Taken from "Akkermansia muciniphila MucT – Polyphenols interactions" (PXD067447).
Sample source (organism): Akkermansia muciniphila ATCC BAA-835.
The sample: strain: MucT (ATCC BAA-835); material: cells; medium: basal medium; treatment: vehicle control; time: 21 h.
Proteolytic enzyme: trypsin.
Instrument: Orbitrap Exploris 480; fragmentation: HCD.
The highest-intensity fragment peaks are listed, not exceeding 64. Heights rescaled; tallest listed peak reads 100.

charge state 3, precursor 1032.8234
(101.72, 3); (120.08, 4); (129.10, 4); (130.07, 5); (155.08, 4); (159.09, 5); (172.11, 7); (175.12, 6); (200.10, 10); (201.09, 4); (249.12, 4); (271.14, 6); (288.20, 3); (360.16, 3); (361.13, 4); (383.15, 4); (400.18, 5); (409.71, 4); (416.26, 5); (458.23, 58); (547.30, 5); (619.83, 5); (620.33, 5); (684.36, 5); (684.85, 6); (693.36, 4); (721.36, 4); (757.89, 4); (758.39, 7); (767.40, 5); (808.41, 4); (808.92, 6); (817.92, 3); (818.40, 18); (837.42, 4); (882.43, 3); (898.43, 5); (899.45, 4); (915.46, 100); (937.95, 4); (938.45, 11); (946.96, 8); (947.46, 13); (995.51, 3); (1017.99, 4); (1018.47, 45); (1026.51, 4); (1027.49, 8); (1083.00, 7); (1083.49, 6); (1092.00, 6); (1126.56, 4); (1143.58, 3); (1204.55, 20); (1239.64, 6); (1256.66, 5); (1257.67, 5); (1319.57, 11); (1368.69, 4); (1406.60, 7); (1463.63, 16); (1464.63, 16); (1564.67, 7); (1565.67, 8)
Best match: QAAEQKKDLMIEFTGSDWCPPC(pam)MQLR - high
PTMs: propionamide on C22 | Calculated mass: 3095.4337 Da | Intensity explained: 91% | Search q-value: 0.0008 | Taxon: Akkermansia muciniphila | Stretches of unproven order: Q1-A2, Q5-M10
Assigned peaks: 175.12 (y1 +R), 288.20 (y2 +L), 416.26 (y3 +Q), 547.30 (y4 +M), 721.36 (y5 +C(pam)), 818.40 (y6 +P), 409.71 (y6^2), 915.46 (y7 +P), 458.23 (y7^2), 1018.47 (y8 +C), 1204.55 (y9 +W), 1319.57 (y10 +D), 1406.60 (y11 +S), 1463.63 (y12 +G), 1564.67 (y13 +T), 200.10 (b2 +QA), 271.14 (b3 +A), 400.18 (b4 +E), 1143.58 (b10), 1256.66 (b11 +I), 693.36 (b12^2 +E), 946.96 (b17^2), 898.43 (y7-17), 383.15 (b4-17), 767.40 (b7-17), 882.43 (b8-17), 995.51 (b9-17), 1126.56 (b10-17), 1239.64 (b11-17), 619.83 (b11-18^2), 620.33 (b11-17^2), 1368.69 (b12-17), 684.36 (b12-18^2), 684.85 (b12-17^2), 757.89 (b13-18^2), 758.39 (b13-17^2), 808.41 (b14-18^2), 837.42 (b15-17^2), 937.95 (b17-18^2), 938.45 (b17-17^2), 1083.00 (b19-17^2), 172.11 (a2), 201.09 (internal AE), 249.12 (internal FT), 360.16 (internal DLM), 361.13 (internal TGSD), 120.08 (imm F), 159.09 (imm W), 808.92 (b14-18^2 iso1), 947.46 (b17^2 iso1), 1257.67 (b11 iso1), 1464.63 (y12 iso1), 1565.67 (y13 iso1)